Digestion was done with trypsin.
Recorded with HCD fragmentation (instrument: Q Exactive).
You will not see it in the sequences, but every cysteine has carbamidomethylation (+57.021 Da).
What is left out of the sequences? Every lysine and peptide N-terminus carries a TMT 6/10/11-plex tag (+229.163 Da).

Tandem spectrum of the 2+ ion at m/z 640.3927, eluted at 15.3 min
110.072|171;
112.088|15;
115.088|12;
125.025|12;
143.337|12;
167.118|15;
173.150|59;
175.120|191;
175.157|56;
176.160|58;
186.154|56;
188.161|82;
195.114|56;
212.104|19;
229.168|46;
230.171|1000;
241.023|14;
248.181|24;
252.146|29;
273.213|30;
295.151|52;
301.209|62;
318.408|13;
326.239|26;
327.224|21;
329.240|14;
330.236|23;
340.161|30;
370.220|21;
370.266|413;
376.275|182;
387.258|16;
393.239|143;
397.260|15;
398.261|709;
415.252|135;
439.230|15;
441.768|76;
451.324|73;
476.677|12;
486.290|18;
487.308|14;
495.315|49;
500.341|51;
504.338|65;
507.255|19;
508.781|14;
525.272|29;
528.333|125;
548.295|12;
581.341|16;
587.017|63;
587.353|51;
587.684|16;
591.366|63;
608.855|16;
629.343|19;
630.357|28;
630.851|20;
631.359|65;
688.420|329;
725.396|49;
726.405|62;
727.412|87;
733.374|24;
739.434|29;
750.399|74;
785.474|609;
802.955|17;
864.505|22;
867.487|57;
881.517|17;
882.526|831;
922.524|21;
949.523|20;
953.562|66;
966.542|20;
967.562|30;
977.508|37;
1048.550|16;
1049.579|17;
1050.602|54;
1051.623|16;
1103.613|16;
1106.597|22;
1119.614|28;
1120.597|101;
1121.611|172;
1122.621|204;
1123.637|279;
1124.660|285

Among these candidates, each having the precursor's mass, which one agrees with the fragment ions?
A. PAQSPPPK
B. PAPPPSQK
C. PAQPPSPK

Answer: B

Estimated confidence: 0.99
Fragment annotation: intact tag (230.17); y6 (882.53); b2 (398.26); y5 (785.47); a2 (370.27); y4 (688.42); y1 (376.28); y5++ (393.24); y6++ (441.77); y7 (953.56); y2 (504.34); y3 (591.37); int. PP (195.11); b3 (495.32); y6-H2O (864.51); b1 (327.22); int. PPPSQ (507.26); int. PP-CO (167.12); y2-NH3 (487.31)